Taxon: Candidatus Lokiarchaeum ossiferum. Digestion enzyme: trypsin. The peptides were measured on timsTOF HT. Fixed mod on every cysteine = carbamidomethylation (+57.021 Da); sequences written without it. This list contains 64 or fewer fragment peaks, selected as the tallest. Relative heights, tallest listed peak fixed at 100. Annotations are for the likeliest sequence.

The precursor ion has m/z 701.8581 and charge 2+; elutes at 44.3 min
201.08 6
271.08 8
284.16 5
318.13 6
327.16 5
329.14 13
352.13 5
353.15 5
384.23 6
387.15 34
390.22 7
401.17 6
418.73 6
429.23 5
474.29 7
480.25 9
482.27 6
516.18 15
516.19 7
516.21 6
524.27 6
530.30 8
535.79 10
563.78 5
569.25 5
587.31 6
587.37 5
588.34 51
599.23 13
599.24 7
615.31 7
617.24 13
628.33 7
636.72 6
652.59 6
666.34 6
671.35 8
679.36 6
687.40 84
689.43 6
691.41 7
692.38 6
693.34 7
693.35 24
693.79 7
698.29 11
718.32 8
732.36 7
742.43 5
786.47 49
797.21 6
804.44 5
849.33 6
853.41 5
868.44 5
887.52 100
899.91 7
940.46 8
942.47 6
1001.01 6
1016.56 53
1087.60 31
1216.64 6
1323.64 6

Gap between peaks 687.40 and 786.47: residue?
With a residue mass of 99.07, valine (V) matches the gap of 99.07.

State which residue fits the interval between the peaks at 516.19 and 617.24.
Spacing 101.05 -> threonine (T), residue mass 101.05.

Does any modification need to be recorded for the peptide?
None to report.

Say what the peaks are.
474.29: y4
588.34: y5
687.40: y6
786.47: y7
887.52: y8
1016.56: y9
1087.60: y10
1216.64: y11
666.34: y12++
387.15: b4
516.19: b5
617.24: b6
535.79: y10-NH3++
599.23: b6-H2O
693.35: p-NH3++
329.14: int(VND)
429.23: int(ETVV)

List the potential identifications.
{"ADEAETVVNDVIK": "99%"}

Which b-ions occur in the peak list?
b4, b5 and b6.

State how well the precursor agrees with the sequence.
Error in ppm: +2.1 (calculated m/z 701.8566).

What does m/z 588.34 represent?
m/z 588.34 is y5: the last 5 residues (NDVIK), charge 1+.

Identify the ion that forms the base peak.
At m/z 887.52 the ion is y8, which denotes the last 8 residues (TVVNDVIK), charge 1+.